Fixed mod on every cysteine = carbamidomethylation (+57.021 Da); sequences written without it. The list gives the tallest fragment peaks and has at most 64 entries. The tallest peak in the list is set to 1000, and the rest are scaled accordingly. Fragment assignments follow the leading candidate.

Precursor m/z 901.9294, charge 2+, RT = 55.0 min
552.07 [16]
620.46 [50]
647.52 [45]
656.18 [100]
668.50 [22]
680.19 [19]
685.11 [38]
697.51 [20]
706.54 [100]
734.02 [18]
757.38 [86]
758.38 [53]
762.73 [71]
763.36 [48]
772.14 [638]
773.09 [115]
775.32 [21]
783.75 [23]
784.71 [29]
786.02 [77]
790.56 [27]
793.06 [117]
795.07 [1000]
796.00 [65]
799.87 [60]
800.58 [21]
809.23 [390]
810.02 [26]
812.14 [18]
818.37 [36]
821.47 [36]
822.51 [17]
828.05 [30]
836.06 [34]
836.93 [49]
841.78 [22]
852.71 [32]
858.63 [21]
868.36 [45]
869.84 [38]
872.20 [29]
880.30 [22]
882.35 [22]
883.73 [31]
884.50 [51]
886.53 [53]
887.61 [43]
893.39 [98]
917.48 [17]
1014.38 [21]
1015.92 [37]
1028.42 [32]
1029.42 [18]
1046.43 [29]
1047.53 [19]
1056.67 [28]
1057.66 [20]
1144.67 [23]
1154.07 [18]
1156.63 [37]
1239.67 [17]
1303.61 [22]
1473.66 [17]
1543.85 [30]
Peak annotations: {"757.38": "y7+", "886.53": "y8+", "1056.67": "y10+", "1303.61": "y12+", "809.23": "y15++", "818.37": "b8+", "917.48": "b9+", "1046.43": "b10+", "868.36": "y8-H2O+", "1028.42": "b10-H2O+", "758.38": "y7+ 13C", "1029.42": "b10-H2O+ 13C", "1047.53": "b10+ 13C", "1057.66": "y10+ 13C"}
Candidates, best first: {"VSPTDCSAVEPEAEKAL": 0.99}
Chemical formula: C75H123N19O30S; Theoretical neutral mass: 1801.8404 Da; Explained intensity: 19%; Cleavages seen: 6 of 16; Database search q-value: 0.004; Precursor neutral mass: 1801.844 Da; Termini: one end was not made by the enzyme; Order taken from the database: V1-S2, P3-D5, C6-S7, P11-L17

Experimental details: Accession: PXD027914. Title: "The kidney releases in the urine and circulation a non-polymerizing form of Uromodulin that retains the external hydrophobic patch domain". The specimen is from Homo sapiens. Conditions of this sample: method: Orbitrap Fusion Lumos, chymotrypsin digest, CID. Proteolytic enzyme: chymotrypsin. Fragmentation used: CID. Fragment m/z values are accurate only to about 0.5.